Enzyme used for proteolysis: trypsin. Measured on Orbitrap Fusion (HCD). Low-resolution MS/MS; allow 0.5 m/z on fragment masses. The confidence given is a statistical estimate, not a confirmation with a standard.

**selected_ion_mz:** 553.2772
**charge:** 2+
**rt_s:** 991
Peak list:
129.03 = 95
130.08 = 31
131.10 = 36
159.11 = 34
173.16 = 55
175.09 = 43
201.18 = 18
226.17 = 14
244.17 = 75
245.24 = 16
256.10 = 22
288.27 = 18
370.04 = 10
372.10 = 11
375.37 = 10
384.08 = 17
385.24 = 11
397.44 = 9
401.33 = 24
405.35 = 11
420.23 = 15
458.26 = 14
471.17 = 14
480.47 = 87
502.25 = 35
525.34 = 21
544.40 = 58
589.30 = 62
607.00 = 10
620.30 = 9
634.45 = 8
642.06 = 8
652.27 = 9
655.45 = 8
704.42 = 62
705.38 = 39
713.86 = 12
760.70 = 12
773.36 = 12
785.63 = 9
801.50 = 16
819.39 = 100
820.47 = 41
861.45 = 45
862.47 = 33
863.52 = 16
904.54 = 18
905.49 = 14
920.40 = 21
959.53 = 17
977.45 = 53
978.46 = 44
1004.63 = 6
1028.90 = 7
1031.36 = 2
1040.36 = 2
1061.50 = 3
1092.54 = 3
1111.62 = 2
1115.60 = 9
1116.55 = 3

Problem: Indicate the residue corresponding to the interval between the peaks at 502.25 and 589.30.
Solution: The gap equals 87.05 and corresponds to serine (S), which has a residue mass of 87.03.

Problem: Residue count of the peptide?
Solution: Its length is 11 residues.

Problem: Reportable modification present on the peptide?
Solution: No, none.

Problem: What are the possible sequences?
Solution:
1. GAGTDDSTLIR (confidence 0.99)

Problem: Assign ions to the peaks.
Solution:
819.39: y7
129.03: b2
704.42: y6
589.30: y5
544.40: p-H2O²⁺
977.45: y9
175.09: y1
820.47: y7+i
502.25: y4
401.33: y3
920.40: y8
288.27: y2
959.53: y9-H2O
384.08: b5-H2O
1031.36: y10-NH3

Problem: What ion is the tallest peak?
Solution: That's y7 at m/z 819.39, in other words the last 7 residues (DDSTLIR), charge 1+.